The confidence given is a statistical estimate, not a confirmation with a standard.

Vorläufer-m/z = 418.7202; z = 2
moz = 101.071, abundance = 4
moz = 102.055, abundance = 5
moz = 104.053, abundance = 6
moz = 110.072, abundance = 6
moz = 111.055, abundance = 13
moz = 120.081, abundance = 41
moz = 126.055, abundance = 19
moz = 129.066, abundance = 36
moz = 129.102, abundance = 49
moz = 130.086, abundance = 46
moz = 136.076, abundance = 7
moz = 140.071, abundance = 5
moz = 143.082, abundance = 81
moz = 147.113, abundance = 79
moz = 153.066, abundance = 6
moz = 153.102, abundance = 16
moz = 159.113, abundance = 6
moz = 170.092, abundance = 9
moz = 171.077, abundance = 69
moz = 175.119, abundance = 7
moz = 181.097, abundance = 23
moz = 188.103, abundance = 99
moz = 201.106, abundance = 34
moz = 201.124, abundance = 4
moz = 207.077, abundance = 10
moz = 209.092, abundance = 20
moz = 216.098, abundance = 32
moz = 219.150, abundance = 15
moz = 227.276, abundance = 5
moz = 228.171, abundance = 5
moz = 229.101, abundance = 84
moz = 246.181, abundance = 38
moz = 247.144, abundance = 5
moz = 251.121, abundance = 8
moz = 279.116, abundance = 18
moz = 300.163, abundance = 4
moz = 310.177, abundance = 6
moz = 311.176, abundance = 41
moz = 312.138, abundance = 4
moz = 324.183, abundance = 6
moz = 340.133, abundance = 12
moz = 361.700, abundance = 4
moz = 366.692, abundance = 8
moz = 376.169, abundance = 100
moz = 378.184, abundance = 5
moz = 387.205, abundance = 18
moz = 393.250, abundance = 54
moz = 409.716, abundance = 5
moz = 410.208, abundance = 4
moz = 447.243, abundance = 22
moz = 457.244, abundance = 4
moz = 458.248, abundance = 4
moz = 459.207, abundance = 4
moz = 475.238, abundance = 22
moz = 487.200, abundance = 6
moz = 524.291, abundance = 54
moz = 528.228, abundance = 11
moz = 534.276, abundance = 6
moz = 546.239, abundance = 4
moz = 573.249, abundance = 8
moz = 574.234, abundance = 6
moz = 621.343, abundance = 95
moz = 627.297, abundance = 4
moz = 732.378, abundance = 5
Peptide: NTPMFVK, 0.99
Elemental formula: C38H61N9O10S
Precursor error: -0.4 ppm
Intensity explained: 67%
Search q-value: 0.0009
Peptide ends: one end was not made by the enzyme
Fragment assignments:
- internal-PMF, 376.169
- a2, 188.103
- y5, 621.343
- internal-PM, 229.101
- y1, 147.113
- y4, 524.291
- y3, 393.250
- y1-H2O, 129.102
- y1-NH3, 130.086
- imm. F, 120.081
- y5++, 311.176
- y2, 246.181
- internal-PM-CO, 201.106
- b2, 216.098
- internal-PMFV, 475.238
- internal-MF, 279.116
- internal-FV-CO, 219.150
- b5-H2O, 573.249
- internal-MF-CO, 251.121
- b5-NH3, 574.234
- imm. M, 104.053
- internal-FV, 247.144
- precursor-H2O++, 409.716
- internal-MFV, 378.184
- y2-H2O, 228.171
- precursor-NH3++, 410.208
- y6++, 361.700

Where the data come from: The digestion used trypsin. Fragmentation was done with HCD.